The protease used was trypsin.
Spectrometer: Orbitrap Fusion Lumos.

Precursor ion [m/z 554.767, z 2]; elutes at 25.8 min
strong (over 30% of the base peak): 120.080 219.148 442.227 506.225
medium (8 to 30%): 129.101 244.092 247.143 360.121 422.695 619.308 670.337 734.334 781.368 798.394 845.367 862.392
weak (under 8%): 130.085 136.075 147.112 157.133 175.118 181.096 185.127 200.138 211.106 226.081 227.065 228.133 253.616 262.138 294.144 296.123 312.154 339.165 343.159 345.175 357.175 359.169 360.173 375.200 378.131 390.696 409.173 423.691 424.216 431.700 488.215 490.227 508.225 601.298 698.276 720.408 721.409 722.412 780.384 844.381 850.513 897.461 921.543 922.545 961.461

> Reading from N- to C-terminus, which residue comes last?
Lysine, symbol K.

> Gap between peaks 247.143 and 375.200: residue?
Between the peaks lies a gap of 128.057, matching glutamine (Q), for which the residue mass is 128.059.

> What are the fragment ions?
y1 +K at 147.112; y2 +D at 262.138; y3 +M(ox) at 409.173; y4 +P at 506.225; y4 2+ at 253.616; y5 +I at 619.308; y6 +D at 734.334; y7 +Q at 862.392; y7 2+ at 431.700; y8 +V at 961.461; b2 +FV at 247.143; b3 +Q at 375.200; b4 +D at 490.227; y1-H2O at 129.101; y1-NH3 at 130.085; y3-CH4SO at 345.175; y4-CH4SO at 442.227; y4-H2O at 488.215; y5-H2O at 601.298; y6-CH4SO at 670.337; y7-CH4SO at 798.394; y7-H2O at 844.381; y7-NH3 at 845.367; y7-H2O 2+ at 422.695; y8-CH4SO at 897.461; a2 at 219.148; VQ-CO internal at 200.138; VQ internal at 228.133; QD internal at 244.092; VQD internal at 343.159; QDI internal at 357.175; PM(ox)D internal at 360.121; immonium F at 120.080

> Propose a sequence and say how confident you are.
FVQDIPM(ox)DK, 99%

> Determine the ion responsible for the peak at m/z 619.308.
mz=619.308; ion=y5; description=the last 5 residues (IPMDK), charge 1+